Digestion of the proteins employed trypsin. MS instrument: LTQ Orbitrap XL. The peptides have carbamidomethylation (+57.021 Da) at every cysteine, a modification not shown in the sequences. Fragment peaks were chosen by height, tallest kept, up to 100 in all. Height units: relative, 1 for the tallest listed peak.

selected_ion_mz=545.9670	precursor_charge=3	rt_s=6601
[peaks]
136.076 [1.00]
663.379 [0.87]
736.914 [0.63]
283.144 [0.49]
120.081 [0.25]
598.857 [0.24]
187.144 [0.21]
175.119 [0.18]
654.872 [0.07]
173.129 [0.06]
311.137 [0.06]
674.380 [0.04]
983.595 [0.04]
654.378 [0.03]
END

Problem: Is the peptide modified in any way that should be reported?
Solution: Negative.

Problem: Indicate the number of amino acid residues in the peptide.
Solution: A total of 13 residues.

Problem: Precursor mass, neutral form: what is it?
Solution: 1634.879 Da, obtained as 3 × (m/z − 1.00728).

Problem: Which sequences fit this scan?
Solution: YFEGRPVIEELKR
Conf.: high

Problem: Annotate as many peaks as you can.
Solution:
120.081 → imm(F)
136.076 → imm(Y)
175.119 → y1
283.144 → a2
311.137 → b2
598.857 → y10²⁺
654.378 → y11-H2O²⁺
654.872 → y11-NH3²⁺
663.379 → y11²⁺
674.380 → y5
736.914 → y12²⁺
983.595 → y8

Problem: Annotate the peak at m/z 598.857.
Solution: The peak at m/z 598.857 is y10²⁺: the last 10 residues (GRPVIEELKR), charge 2+.

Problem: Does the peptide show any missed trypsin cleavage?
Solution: The missed-cleavage count is 1, with no cut after K12.